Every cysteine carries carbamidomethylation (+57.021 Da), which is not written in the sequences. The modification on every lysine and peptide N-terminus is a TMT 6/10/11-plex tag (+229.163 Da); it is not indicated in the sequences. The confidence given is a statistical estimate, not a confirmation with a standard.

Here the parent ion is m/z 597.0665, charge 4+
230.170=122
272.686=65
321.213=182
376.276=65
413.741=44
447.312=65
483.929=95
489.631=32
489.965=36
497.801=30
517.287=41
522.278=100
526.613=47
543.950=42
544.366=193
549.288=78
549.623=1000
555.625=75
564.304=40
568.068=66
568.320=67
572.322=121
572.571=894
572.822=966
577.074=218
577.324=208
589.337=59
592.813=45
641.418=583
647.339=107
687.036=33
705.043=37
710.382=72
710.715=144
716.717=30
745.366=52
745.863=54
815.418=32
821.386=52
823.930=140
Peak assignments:
ion	m/z
y1	376.276
y2	447.312
y3	544.366
y3++	272.686
y4	641.418
y4++	321.213
b2	522.278
b5	821.386
b7++	647.339
b8+++	483.929
b9+++	526.613
y7-H3PO4++	497.801
b10-H3PO4++	823.930
precursor-H3PO4++++	572.571
precursor-NH3++++	592.813
cleaved tag	230.170
precursor-H3PO4++++ 13C	572.822
Call: YEPSDKDRQS(ph)PPAK
Conf.: almost certain
Modifications: phosphorylation on S10
Chemical formula: C93[13C]12H169N23[15N]3O34P
Theoretical neutral mass: 2384.2346 Da
Explained intensity: 59%
Cleavages seen: 9 of 13
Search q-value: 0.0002
Species: Mus musculus
Order not shown by the fragments: Y1-E2, P3-D5, K6-D7

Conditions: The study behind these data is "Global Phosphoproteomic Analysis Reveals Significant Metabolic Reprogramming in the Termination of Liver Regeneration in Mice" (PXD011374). Species sampled: Mus musculus. Experimental condition: material: liver; extract: phosphopeptides (IMAC enrichment). Cleaved with trypsin. Instrument used: Q Exactive Plus. Fragmentation used: HCD.